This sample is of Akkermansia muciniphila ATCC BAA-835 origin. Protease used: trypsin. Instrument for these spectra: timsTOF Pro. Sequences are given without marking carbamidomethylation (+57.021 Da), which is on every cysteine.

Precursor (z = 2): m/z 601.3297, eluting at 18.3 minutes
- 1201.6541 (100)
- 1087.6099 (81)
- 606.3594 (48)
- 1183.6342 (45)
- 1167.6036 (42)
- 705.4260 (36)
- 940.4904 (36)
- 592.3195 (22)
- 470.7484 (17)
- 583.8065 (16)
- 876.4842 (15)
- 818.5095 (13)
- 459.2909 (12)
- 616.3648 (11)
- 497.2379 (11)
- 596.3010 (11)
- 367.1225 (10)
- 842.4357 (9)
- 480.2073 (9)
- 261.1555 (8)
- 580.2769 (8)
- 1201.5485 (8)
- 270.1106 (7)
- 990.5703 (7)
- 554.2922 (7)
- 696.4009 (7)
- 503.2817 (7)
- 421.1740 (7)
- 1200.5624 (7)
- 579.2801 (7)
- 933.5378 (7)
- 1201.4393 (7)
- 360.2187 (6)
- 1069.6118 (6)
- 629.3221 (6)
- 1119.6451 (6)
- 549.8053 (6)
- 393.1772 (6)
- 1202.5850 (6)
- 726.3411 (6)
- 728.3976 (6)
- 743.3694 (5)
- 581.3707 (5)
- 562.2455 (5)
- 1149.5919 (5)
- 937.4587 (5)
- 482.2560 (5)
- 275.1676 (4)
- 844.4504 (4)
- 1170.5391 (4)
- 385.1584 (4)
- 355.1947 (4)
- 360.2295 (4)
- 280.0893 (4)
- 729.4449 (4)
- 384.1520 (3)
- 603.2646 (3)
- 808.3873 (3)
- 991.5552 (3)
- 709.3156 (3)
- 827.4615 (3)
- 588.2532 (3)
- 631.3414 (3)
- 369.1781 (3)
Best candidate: NPGDLVFVVNK (prob. 99%)
Formula: C55H88N14O16
Monoisotopic mass: 1200.6503 Da
Intensity explained: 53%
Backbone bonds with an ion: 8 of 10
From protein: Chloride channel core (Amuc_0367, B2UN00)
Position in protein: 485-495
Species: Akkermansia muciniphila
Neutral mass: 1200.645 Da
Residues whose order the peaks leave open: P2-G3, N10-K11
Fragment ions: 261.1555 (y2) | 459.2909 (y4) | 606.3594 (y5) | 705.4260 (y6) | 818.5095 (y7) | 933.5378 (y8) | 1087.6099 (y10) | 384.1520 (b4) | 497.2379 (b5) | 596.3010 (b6) | 743.3694 (b7) | 842.4357 (b8) | 1069.6118 (y10-18) | 367.1225 (b4-17) | 480.2073 (b5-17) | 579.2801 (b6-17) | 726.3411 (b7-17) | 592.3195 (parent-18^2) | 1201.6541 (parent) | 360.2295 (int LVF) | 482.2560 (int PGDLV)